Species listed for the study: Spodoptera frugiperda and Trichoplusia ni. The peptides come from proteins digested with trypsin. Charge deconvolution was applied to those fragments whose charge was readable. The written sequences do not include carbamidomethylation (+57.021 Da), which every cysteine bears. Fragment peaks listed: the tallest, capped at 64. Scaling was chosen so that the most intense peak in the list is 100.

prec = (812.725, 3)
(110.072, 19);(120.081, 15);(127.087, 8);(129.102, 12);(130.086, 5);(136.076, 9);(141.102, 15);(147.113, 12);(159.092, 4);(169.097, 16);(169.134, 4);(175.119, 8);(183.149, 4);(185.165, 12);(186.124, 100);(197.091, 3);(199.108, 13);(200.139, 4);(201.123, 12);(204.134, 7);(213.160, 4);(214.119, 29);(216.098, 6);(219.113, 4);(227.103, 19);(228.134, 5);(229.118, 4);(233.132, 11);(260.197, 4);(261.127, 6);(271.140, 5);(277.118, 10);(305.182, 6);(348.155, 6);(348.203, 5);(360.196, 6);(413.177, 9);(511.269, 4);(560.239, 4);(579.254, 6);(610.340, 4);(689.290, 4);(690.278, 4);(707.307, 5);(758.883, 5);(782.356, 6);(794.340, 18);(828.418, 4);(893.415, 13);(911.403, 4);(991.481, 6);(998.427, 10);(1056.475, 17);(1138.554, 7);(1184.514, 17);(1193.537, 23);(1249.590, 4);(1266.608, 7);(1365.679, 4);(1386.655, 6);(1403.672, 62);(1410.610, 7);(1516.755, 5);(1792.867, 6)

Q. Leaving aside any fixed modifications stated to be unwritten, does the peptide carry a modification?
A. None to report.

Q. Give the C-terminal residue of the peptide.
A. K = lysine.

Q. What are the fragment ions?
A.
| m/z | ion |
|---|---|
| 147.113 | y1 +K |
| 204.134 | y2 +G |
| 305.182 | y3 +T |
| 579.254 | y5 +CN |
| 707.307 | y6 +Q |
| 794.340 | y7 +S |
| 893.415 | y8 +V |
| 1056.475 | y9 +Y |
| 1193.537 | y10 +H |
| 1403.672 | y12 +PL |
| 1516.755 | y13 +I |
| 758.883 | y13++ |
| 1792.867 | y15 +FE |
| 214.119 | b2 +NV |
| 271.140 | b3 +G |
| 129.102 | y1-H2O |
| 130.086 | y1-NH3 |
| 1386.655 | y12-NH3 |
| 197.091 | b2-NH3 |
| 186.124 | a2 |
| 216.098 | int(NT) |
| 219.113 | int(AF) |
| 277.118 | int(FE) |
| 348.155 | int(AFE) |
| 348.203 | int(PLH) |
| 511.269 | int(PLHY) |
| 110.072 | imm(H) |
| 120.081 | imm(F) |
| 136.076 | imm(Y) |

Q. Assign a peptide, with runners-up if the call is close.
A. NVGSNTAFEIPLHYVSQCNTGK, confident

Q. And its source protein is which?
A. FACT complex subunit SSRP1 (LOC118281790, A0A9R0E2R5, Spodoptera frugiperda), residues 121 to 142; the same sequence is also encoded elsewhere (other genes: 2).